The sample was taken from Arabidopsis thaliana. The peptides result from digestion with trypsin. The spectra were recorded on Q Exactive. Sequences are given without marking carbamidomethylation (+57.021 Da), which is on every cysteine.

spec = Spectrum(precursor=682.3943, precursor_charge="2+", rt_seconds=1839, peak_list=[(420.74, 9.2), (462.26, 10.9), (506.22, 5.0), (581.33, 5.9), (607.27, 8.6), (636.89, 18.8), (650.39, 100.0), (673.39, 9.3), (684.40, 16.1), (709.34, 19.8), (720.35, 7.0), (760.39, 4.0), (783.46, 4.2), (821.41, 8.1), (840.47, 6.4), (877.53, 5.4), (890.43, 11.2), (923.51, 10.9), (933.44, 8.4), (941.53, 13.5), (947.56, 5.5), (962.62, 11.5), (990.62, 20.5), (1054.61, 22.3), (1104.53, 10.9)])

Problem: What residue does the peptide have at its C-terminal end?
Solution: K, lysine.

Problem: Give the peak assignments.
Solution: {"581.33": "y5", "947.56": "y9", "684.40": "b6", "783.46": "b7 +V", "420.74": "b8++ +G", "941.53": "b9 +T", "1054.61": "b10 +L", "877.53": "b9-CH4SO", "923.51": "b9-H2O", "462.26": "b9-H2O++", "990.62": "b10-CH4SO", "650.39": "precursor-CH4SO++", "673.39": "precursor-H2O++"}

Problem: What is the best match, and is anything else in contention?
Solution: M[Oxidation]RLPAVVGTLYK
ID confidence: 0.99

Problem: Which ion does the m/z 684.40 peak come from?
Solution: Peak at m/z 684.40, assigned b6: the first 6 residues (MRLPAV), charge 1+.